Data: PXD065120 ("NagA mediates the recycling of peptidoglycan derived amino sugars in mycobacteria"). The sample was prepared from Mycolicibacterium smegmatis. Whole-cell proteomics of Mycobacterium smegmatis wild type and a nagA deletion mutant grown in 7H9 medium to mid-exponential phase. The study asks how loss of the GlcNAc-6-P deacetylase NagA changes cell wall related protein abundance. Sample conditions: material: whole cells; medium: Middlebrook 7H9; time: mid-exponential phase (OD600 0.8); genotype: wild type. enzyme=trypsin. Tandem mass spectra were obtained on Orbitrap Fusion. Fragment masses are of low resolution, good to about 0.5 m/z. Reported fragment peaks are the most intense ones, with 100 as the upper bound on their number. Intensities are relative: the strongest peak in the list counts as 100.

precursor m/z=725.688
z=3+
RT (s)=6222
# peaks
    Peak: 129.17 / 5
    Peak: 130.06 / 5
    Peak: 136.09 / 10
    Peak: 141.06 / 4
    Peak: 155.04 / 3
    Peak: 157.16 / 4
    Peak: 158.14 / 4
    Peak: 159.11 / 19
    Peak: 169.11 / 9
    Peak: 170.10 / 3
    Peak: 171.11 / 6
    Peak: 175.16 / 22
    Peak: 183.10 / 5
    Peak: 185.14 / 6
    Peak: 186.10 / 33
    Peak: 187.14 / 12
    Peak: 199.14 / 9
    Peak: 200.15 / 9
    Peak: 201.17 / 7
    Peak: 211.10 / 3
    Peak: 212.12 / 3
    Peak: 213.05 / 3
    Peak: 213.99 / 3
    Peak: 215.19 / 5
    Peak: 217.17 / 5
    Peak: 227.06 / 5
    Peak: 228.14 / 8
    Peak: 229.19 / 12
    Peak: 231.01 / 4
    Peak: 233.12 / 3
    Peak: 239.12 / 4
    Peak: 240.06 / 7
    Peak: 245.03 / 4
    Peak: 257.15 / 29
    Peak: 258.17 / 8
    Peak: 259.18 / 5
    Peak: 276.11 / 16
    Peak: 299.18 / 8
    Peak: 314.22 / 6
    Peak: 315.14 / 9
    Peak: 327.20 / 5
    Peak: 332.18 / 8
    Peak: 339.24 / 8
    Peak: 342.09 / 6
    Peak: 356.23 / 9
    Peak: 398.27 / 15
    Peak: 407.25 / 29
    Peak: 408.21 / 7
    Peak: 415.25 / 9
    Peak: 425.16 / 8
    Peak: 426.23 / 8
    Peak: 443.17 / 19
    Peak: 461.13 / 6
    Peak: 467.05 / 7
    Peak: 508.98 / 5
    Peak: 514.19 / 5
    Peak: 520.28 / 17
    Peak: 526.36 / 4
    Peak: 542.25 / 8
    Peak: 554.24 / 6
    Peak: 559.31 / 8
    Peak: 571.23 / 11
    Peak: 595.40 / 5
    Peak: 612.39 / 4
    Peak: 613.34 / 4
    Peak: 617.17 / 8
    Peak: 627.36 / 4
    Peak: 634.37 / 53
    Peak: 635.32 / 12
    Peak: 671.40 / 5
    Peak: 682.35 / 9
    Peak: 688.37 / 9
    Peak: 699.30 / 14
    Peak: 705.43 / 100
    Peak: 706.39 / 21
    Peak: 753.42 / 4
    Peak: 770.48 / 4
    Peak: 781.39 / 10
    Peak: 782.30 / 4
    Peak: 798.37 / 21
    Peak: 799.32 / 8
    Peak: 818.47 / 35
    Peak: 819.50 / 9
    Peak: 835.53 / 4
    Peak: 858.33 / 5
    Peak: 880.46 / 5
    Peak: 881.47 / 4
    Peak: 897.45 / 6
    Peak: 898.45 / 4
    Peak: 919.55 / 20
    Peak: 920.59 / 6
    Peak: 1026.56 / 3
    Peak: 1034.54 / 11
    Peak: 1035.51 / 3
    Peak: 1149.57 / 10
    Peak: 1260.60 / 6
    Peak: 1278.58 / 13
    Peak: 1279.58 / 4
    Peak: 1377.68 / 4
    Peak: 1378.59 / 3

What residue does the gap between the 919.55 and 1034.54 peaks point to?
Between the peaks lies a gap of 114.99, matching aspartate (D), for which the residue mass is 115.03.

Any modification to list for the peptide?
None to report.

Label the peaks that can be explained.
175.16 is y1, 276.11 is y2, 407.25 is y3, 520.28 is y4, 634.37 is y5, 705.43 is y6, 818.47 is y7, 919.55 is y8, 1034.54 is y9, 1149.57 is y10, 1278.58 is y11, 1377.68 is y12, 186.10 is b2, 257.15 is b3, 443.17 is b4, 571.23 is b5, 699.30 is b6, 798.37 is b7, 897.45 is b8, 1026.56 is b9, 157.16 is y1-H2O, 688.37 is y6-NH3, 1260.60 is y11-H2O, 169.11 is b2-NH3, 239.12 is b3-H2O, 426.23 is b4-NH3, 554.24 is b5-NH3, 682.35 is b6-NH3, 781.39 is b7-NH3, 880.46 is b8-NH3, 229.19 is a3, 415.25 is a4, 159.11 is W immonium, 408.21 is y3 M+1, 635.32 is y5 M+1, 706.39 is y6 M+1, 782.30 is b7-NH3 M+1, 799.32 is b7 M+1, 819.50 is y7 M+1, 920.59 is y8 M+1, 1035.51 is y9 M+1, 1279.58 is y11 M+1, 1378.59 is y12 M+1

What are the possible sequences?
ANAWQQVVEDDTLANIMTR
Conf.: 0.99

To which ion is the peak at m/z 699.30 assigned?
m/z: 699.30 | Ion: b6 | Description: the first 6 residues (ANAWQQ), charge 1+

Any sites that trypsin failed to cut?
None present.